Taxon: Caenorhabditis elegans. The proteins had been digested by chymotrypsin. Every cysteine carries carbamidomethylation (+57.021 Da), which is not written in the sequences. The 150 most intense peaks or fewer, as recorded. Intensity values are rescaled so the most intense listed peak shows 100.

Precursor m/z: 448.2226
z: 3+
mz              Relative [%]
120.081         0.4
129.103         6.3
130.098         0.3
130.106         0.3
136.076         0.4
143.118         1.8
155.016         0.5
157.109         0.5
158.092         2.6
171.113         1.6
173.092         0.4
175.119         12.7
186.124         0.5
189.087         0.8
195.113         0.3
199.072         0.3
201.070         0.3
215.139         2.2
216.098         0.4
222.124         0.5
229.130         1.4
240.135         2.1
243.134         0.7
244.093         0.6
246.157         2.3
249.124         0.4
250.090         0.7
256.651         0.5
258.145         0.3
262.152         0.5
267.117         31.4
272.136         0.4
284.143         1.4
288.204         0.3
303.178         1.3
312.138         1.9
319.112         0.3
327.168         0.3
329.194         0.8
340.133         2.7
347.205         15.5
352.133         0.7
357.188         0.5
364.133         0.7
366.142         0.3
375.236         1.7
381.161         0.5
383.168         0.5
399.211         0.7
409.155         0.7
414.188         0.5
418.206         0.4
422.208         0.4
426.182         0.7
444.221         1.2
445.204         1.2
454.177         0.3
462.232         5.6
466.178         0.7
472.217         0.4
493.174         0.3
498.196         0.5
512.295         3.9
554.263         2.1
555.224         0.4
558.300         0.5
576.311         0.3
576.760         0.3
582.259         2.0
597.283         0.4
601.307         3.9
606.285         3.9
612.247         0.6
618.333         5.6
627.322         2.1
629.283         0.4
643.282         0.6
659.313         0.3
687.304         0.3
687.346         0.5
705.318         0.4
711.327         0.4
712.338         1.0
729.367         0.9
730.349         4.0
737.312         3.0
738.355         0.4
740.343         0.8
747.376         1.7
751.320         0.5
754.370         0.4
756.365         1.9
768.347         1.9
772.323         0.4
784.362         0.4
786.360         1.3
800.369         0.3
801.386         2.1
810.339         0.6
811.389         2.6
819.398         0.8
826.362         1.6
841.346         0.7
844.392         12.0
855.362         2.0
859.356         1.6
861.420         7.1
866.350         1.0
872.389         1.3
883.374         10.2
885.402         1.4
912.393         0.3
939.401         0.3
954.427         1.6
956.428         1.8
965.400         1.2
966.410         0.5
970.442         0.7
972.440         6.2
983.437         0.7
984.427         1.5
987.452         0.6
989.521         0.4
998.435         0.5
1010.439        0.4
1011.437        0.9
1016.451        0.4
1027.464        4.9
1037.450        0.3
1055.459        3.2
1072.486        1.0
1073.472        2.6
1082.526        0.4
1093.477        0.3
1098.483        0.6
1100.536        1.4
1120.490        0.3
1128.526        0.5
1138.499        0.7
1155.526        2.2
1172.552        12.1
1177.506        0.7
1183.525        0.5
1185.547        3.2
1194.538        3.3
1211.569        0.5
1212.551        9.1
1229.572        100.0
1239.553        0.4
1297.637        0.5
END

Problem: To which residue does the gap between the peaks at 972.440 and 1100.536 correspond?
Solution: Here the gap is 128.096, a match for lysine (K) with its residue mass of 128.095.

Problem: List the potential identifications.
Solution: IEKSEEDHSRL
How sure: almost certain
Lower-ranked matches: none close

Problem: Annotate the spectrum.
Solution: y2 = 288.204; y3 = 375.236; y4 = 512.295; y4²⁺ = 256.651; y5 = 627.322; y6 = 756.365; y7 = 885.402; y8 = 972.440; y9 = 1100.536; y10 = 1229.572; b2 = 243.134; b9 = 1055.459; b10 = 1211.569; b10²⁺ = 606.285; y6-H2O = 738.355; y8-H2O = 954.427; y9-H2O = 1082.526; y10-NH3 = 1212.551; b9-H2O = 1037.450; b10-NH3 = 1194.538; b10-H2O²⁺ = 597.283; a2 = 215.139; int EK-H2O = 240.135; int EK = 258.145